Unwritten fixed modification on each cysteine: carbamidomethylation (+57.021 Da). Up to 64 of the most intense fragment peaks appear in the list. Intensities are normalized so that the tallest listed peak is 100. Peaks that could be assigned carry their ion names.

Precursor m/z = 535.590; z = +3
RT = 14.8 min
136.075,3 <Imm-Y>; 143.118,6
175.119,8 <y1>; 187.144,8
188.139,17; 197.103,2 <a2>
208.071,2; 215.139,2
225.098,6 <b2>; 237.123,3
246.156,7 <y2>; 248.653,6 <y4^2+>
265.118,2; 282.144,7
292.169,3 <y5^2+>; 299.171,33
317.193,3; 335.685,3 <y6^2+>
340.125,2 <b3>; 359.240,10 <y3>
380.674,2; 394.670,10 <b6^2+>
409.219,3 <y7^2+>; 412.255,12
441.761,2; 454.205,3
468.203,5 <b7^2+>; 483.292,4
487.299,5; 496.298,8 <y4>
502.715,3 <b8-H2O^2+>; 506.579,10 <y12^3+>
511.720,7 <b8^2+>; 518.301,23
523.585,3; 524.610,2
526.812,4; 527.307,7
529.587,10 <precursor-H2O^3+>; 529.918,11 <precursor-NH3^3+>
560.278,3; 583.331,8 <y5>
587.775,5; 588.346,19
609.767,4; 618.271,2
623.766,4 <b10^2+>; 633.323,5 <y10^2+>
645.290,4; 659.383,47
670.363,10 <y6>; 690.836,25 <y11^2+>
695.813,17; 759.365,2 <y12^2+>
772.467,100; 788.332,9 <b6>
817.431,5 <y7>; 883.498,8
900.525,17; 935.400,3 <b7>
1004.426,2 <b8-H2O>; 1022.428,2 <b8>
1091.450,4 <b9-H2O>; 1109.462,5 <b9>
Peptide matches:
#1 SHDRYEFSSHIAR 0.99
Modifications: none
Calculated monoisotopic mass: 1603.7492 Da
Share of listed intensity explained: 35%
Backbone bonds with an ion: 10 of 12
Protein match: Zinc finger protein Aiolos (IKZF3, Q9UKT9)
Species: Homo sapiens
Precursor neutral mass: 1603.748 Da

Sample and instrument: The sample is from Homo sapiens. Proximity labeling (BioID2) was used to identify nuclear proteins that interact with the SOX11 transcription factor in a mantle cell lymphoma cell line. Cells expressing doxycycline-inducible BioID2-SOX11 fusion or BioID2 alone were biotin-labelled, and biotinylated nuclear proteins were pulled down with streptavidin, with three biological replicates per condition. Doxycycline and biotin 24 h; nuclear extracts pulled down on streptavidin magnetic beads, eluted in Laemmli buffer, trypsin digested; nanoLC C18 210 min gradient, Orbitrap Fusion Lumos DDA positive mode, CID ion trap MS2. Sample details: strain: JVM2; material: nuclear protein extract; genotype: BioID2-SOX11 fusion; treatment: doxycycline 0.1 ug/mL and biotin 50 uM; time: 24 h; extract: streptavidin pull-down of biotinylated proteins. Proteolysis was carried out with trypsin. MS2 spectra: HCD, acquired on Orbitrap Fusion Lumos.